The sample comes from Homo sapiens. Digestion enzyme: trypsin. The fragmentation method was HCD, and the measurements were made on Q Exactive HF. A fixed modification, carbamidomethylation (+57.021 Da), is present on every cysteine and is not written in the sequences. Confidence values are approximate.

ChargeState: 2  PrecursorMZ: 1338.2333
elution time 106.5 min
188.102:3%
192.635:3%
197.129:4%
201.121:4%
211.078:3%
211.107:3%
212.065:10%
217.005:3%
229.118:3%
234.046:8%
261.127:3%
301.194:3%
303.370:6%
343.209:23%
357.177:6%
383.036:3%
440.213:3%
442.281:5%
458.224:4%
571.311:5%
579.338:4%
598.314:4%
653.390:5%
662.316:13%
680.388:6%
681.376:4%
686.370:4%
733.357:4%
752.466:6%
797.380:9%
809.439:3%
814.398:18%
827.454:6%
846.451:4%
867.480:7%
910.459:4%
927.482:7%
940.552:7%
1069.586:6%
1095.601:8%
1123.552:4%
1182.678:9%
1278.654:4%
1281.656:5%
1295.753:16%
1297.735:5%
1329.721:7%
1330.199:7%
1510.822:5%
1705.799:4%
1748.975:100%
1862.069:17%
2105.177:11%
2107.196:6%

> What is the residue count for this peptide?
Length: 24 residues.

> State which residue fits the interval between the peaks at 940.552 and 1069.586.
Delta = 129.034; match: glutamate (E) (residue mass 129.043).

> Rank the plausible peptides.
AALDSINELPENILLELFTHVPAR
Estimated confidence: 99%

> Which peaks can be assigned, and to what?
mz,ion
343.209,y3
442.281,y4
579.338,y5
680.388,y6
827.454,y7
940.552,y8
1069.586,y9
1182.678,y10
1295.753,y11
1748.975,y15
1862.069,y16
2105.177,y18
458.224,b5
571.311,b6
814.398,b8
927.482,b9
809.439,y7-H2O
440.213,b5-H2O
797.380,b8-NH3
910.459,b9-NH3
1329.721,p-NH3++
197.129,int(VP)
229.118,int(LD)
357.177,int(INE)

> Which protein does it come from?
F-box only protein 6 (FBXO6, Q9NRD1), residues 8 to 31.

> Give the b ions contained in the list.
b5, b6, b8 and b9.